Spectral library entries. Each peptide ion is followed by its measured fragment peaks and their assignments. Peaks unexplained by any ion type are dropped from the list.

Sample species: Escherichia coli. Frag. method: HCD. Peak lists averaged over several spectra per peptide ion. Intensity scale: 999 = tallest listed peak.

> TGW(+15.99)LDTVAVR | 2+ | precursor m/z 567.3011
'131.081' '81' [a2]
'158.092' '59' [y1-NH3]
'159.076' '169' [b2]
'159.091' '75' [immonium W]
'175.118' '323' [y1]
'183.113' '34' [int. TV-H2O]
'201.123' '88' [int. TV]
'229.116' '42' [int. LD]
'257.161' '50' [y2-NH3]
'260.102' '99' [int. GW(+15.99)]
'274.186' '39' [y2]
'343.139' '63' [b3-H2O]
'345.223' '136' [y3]
'361.148' '235' [b3]
'444.292' '96' [y4]
'479.260' '446' [y8-H2O²⁺]
'545.338' '403' [y5]
'558.293' '97' [precursor-H2O²⁺]
'642.352' '41' [y6-H2O]
'643.345' '34' [y6-NH3]
'660.365' '999' [y6]
'755.432' '59' [y7-H2O]
'773.448' '799' [y7]
'957.506' '56' [y8-H2O]
'975.525' '75' [y8]
'1032.545' '53' [y9]
ID confidence: 0.99

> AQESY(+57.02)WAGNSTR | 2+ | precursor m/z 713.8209
'101.071' '115' [immonium Q]
'102.055' '50' [immonium E]
'136.076' '280' [immonium Y]
'159.092' '127' [immonium W]
'172.107' '50' [a2]
'175.118' '447' [y1]
'183.076' '423' [b2-NH3]
'200.102' '999' [b2]
'258.107' '115' [int. QE]
'312.118' '106' [b3-NH3]
'329.145' '184' [b3]
'363.197' '107' [y3]
'398.167' '55' [b4-H2O]
'477.241' '107' [y4]
'534.263' '595' [y5]
'605.303' '548' [y6]
'618.251' '50' [b5-H2O]
'669.297' '126' [y11-H2O²⁺]
'791.377' '869' [y7]
'1011.466' '293' [y8]
'1098.497' '549' [y9]
'1227.536' '905' [y10]
ID confidence: 0.99

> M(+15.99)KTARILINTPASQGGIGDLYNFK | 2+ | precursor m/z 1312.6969
'294.181' '89' [y2]
'340.259' '60' [int. ILI]
'391.197' '65' [y3-NH3]
'408.226' '152' [y3]
'571.287' '115' [y4]
'684.373' '169' [y5]
'733.868' '284' [y14²⁺]
'784.389' '90' [y15²⁺]
'832.404' '67' [y16-H2O²⁺]
'856.419' '220' [y7]
'1002.527' '75' [y19-NH3²⁺]
'1026.525' '104' [y9]
'1083.548' '272' [y10]
'1194.574' '49' [y11-NH3]
'1211.599' '59' [y11]
'1298.641' '183' [y12]
'1369.670' '76' [y13]
'1449.705' '70' [y14-NH3]
'1450.705' '101' [y14-NH3 13C]
'1466.729' '999' [y14]
'1567.776' '134' [y15]
'1681.820' '150' [y16]
'2021.071' '143' [y19]
ID confidence: 0.99

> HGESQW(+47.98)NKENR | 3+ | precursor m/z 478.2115
'110.072' '999' [immonium H]
'175.119' '307' [y1]
'195.088' '214' [b2]
'265.137' '38' [y4-NH3²⁺]
'289.163' '228' [y2]
'306.118' '41' [b3-H2O]
'324.129' '68' [b3]
'400.191' '49' [y3-H2O]
'411.163' '75' [b4]
'418.202' '291' [y3]
'539.222' '65' [b5]
'546.302' '164' [y4]
'660.341' '169' [y5]
ID confidence: 0.99